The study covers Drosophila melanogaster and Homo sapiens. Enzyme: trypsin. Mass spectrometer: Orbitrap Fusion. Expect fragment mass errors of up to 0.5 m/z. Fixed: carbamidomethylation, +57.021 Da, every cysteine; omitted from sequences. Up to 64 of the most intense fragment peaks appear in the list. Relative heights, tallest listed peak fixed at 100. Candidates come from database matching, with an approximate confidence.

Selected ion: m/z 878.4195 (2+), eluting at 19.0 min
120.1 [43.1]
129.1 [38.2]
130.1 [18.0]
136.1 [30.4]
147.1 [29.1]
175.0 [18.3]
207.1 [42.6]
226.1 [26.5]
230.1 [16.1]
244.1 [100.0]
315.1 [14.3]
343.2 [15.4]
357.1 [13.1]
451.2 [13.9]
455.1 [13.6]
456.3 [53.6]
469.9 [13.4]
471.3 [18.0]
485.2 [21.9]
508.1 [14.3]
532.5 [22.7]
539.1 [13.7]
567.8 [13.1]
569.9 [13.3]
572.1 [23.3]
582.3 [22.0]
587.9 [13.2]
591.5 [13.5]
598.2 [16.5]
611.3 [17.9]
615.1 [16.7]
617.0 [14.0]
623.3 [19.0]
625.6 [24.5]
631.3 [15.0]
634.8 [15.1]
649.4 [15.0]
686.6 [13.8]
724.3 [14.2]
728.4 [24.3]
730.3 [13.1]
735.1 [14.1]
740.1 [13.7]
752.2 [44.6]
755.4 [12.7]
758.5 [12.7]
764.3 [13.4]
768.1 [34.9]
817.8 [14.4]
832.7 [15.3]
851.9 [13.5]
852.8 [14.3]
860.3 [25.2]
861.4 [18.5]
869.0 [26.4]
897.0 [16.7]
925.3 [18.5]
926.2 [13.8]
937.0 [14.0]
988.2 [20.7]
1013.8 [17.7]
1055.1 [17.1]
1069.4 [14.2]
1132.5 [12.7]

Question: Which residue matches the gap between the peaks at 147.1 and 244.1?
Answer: Gap of 97.0 observed, consistent with residue mass 97.1 for proline (P).

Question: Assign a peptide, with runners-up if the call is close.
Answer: GQDHCGIESSISAGLPK [high, 99%]

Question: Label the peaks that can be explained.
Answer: 147.1: y_1 +K | 244.1: y_2 +P | 357.1: y_3 +L | 485.2: y_5 +AG | 572.1: y_6 +S | 728.4: y_14^2+ | 598.2: b_5 | 768.1: b_7 +GI | 897.0: b_8 +E | 129.1: y_1-18 | 226.1: y_2-18 | 740.1: a_7